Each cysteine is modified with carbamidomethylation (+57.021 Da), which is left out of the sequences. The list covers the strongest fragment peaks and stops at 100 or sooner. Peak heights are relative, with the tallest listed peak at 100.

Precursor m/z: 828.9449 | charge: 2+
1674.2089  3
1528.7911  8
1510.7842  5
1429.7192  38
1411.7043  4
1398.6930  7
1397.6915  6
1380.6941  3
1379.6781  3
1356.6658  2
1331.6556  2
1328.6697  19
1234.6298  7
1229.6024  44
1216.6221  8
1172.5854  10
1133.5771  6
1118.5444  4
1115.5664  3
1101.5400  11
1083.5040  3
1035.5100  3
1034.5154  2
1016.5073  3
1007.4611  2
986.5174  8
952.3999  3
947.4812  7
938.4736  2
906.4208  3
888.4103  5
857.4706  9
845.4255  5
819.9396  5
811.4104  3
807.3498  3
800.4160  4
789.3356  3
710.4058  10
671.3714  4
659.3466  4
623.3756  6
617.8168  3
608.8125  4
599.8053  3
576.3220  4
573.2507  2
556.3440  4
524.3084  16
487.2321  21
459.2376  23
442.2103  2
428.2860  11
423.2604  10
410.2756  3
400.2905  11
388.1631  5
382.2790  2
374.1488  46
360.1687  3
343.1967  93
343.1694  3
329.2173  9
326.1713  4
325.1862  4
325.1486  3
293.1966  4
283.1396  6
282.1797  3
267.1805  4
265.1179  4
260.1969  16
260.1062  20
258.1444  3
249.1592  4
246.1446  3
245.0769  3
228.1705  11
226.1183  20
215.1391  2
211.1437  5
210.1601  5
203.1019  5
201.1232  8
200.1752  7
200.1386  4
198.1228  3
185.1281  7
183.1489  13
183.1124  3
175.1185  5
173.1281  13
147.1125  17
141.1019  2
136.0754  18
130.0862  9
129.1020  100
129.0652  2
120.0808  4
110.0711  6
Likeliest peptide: KVTVGADEFSVTYIK [50%]; or KVTVGADEFSVTYLK [50%]
The I/L forms fit the peaks equally well.
Fragment matches (top candidate): 120.0808 = imm F; 129.0652 = int GA; 129.1020 = y1-H2O; 130.0862 = y1-NH3; 136.0754 = imm Y; 147.1125 = y1; 173.1281 = int VT-CO; 183.1124 = int VT-H2O; 200.1752 = a2; 201.1232 = int VT; 210.1601 = b2-H2O; 211.1437 = b2-NH3; 228.1705 = b2; 245.0769 = int DE; 258.1444 = int TVG; 260.1969 = y2; 265.1179 = int TY; 329.2173 = b3; 400.2905 = a4; 410.2756 = b4-H2O; 423.2604 = y3; 428.2860 = b4; 524.3084 = y4; 556.3440 = b6; 608.8125 = b12-H2O++; 617.8168 = b12++; 623.3756 = y5; 671.3714 = b7; 710.4058 = y6; 800.4160 = b8; 819.9396 = precursor-H2O++; 857.4706 = y7; 947.4812 = b9; 986.5174 = y8; 1016.5073 = b10-H2O; 1034.5154 = b10; 1101.5400 = y9; 1115.5664 = b11-H2O; 1133.5771 = b11; 1172.5854 = y10; 1216.6221 = b12-H2O; 1229.6024 = y11; 1234.6298 = b12; 1328.6697 = y12; 1379.6781 = b13-H2O; 1397.6915 = b13; 1398.6930 = b13 13C; 1411.7043 = y13-H2O; 1429.7192 = y13; 1510.7842 = b14; 1528.7911 = y14

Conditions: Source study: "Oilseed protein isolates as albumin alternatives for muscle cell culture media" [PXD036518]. The study tests bulk oilseed protein isolates from rapeseed, cottonseed and soybean as cheap replacements for recombinant albumin in serum-free media for bovine muscle stem cells. The isolates were characterized by shotgun proteomics to relate their protein composition to their function in culture. Sample conditions: organism: Brassica napus; material: rapeseed protein isolate; extract: alkaline extraction, acid precipitation, soluble at pH 7.2, ultrafiltration 3 kDa. The digestion used trypsin. Acquisition details: instrument Orbitrap Exploris 480, fragmentation HCD.